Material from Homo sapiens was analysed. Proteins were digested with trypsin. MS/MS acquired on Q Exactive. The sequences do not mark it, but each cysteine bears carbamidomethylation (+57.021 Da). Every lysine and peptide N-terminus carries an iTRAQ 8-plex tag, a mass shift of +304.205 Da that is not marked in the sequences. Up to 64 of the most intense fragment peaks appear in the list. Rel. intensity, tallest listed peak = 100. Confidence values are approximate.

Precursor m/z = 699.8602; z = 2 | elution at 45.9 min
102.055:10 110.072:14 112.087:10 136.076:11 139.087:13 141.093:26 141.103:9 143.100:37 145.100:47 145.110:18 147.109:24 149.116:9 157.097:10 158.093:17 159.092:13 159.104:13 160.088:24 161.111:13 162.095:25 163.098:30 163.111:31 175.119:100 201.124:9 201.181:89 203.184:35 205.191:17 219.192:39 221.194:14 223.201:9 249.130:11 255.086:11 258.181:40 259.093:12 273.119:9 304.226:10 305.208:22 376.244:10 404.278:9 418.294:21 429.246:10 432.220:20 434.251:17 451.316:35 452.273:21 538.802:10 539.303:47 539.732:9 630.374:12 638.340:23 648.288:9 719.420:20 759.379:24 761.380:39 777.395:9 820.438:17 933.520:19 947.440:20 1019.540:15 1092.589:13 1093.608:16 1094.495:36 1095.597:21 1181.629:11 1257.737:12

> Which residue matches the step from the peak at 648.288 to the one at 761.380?
The match is leucine or isoleucine (L/I): gap 113.092, residue mass 113.084.

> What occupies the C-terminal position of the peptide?
That is arginine (R).

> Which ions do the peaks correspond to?
imm(E) at 102.055; imm(R-17) at 112.087; y1-17 at 158.093; y1 at 175.119; y2-17 at 273.119; y4 at 432.220; b1 at 452.273; b3 at 638.340; y6 at 648.288; y7 at 761.380; b5-18 at 820.438; y9 at 947.440

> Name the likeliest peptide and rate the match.
FADLSEAAN(deam)R - 99%

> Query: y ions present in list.
y1, y4, y6, y7 and y9.

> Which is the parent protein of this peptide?
Vimentin (VIM, P08670), residues 295 to 304.

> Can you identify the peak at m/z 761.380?
m/z 761.380 corresponds to y7, i.e. the last 7 residues (LSEAANR), charge 1+.

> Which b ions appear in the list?
b1 and b3.